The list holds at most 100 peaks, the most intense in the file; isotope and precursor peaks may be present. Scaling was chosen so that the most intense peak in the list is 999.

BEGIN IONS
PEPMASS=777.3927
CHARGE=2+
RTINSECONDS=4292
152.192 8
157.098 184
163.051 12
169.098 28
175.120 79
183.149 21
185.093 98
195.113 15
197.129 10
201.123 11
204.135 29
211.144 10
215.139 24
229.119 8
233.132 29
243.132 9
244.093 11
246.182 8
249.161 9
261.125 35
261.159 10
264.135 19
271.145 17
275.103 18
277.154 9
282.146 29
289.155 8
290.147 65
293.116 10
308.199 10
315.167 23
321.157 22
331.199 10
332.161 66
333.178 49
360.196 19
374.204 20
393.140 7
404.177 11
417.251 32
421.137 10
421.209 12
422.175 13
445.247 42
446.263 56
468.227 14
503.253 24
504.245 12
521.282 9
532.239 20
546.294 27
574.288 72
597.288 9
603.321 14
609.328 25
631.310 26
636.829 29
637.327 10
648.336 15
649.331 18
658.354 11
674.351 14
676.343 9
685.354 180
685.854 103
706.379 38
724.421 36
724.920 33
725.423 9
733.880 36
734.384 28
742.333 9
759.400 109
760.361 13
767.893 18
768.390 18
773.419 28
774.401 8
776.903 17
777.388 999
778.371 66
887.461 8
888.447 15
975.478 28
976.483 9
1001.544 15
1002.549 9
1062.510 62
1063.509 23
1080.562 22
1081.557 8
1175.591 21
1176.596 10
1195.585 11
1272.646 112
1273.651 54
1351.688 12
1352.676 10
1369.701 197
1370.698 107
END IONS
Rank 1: SPPPISSDVAVVDDR - secure, 99%
Modified residues: none; Molecular formula: C66H108N18O25; Precursor error: -1.6 ppm; Matched intensity: 41%; Bond coverage: 12 of 14; Observed mass: 1552.771 Da; Order not shown by the fragments: A10-V11, V12-D13
Fragment ions:
157.098 → a2
175.120 → y1
183.149 → internal PI-CO
185.093 → b2
195.113 → internal PP
201.123 → internal IS
211.144 → internal PI
264.135 → b3-H2O
282.146 → b3
290.147 → y2
308.199 → internal PPI
504.245 → y4
597.288 → internal PPISSD
636.829 → y12 2+
637.327 → y12 2+ isotope
648.336 → b7-H2O
674.351 → y6
676.343 → y13-H2O 2+
685.354 → y13 2+
685.854 → y13 2+ isotope
733.880 → y14 2+
734.384 → y14 2+ isotope
773.419 → y7
888.447 → y8
975.478 → y9
976.483 → y9 isotope
1062.510 → y10
1063.509 → y10 isotope
1175.591 → y11
1176.596 → y11 isotope
1272.646 → y12
1273.651 → y12 isotope
1351.688 → y13-H2O
1369.701 → y13
1370.698 → y13 isotope

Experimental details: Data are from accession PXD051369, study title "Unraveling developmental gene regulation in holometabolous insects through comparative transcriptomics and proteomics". The sample comes from Bombyx mori. Conditions of this sample: material: whole animal; time: pupa, day 3 post-pupation; stage: pupa. The enzyme used for digestion was trypsin. Note that the data were acquired on Orbitrap Exploris 480 with HCD fragmentation.